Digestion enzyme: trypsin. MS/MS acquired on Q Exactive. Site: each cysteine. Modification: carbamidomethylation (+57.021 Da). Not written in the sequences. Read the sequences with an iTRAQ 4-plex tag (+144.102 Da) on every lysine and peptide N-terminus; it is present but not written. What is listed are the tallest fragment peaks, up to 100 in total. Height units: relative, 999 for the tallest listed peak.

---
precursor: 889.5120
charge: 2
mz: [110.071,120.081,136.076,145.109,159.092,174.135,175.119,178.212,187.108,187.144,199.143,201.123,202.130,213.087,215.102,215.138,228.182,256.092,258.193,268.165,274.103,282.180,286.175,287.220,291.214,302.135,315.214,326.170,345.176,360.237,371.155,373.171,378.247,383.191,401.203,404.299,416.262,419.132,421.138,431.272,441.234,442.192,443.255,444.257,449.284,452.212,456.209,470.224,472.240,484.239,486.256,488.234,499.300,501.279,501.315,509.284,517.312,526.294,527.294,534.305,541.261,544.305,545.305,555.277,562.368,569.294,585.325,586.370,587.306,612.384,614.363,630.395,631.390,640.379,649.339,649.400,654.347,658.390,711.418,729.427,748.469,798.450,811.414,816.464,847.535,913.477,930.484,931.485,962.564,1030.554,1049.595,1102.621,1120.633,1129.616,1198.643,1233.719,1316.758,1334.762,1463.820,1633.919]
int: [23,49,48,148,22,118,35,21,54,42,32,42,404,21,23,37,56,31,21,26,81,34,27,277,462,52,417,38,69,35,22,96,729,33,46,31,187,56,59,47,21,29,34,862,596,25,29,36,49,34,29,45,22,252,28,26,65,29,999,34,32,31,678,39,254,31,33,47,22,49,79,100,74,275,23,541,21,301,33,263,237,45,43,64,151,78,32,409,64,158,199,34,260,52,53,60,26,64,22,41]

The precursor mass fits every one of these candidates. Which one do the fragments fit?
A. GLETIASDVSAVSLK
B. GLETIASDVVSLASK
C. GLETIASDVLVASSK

It's B: GLETIASDVVSLASK. Ion types: b and y; matched: 19 for A, 23 for B and 19 for C.

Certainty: 0.99
Fragment ions:
cleaved tag: 145.109
a1+: 174.135
int VS: 187.108
int TI-CO: 187.144
int VV: 199.143
int SL: 201.123
b1+: 202.130
int DV: 215.102
int TI: 215.138
int ASD-H2O: 256.092
int TIA-H2O: 268.165
int ASD: 274.103
int TIA: 286.175
a2+: 287.220
y1+: 291.214
int SDV: 302.135
b2+: 315.214
y2-H2O+: 360.237
int ASDV: 373.171
y2+: 378.247
int SDVV: 401.203
a3+: 416.262
y3-H2O+: 431.272
b3+: 444.257
y3+: 449.284
a4+: 517.312
b4-H2O+: 527.294
b4+: 545.305
y4+: 562.368
a5+: 630.395
y5-H2O+: 631.390
b5-H2O+: 640.379
y5+: 649.400
b5+: 658.390
b6-H2O+: 711.418
b6+: 729.427
y6+: 748.469
b7-H2O+: 798.450
b7+: 816.464
y7+: 847.535
b8-H2O+: 913.477
b8+: 931.485
y8+: 962.564
b9+: 1030.554
y9+: 1049.595
y10-H2O+: 1102.621
y10+: 1120.633
b10+: 1129.616
b11-H2O+: 1198.643
y11+: 1233.719
y12-H2O+: 1316.758
y12+: 1334.762
y13+: 1463.820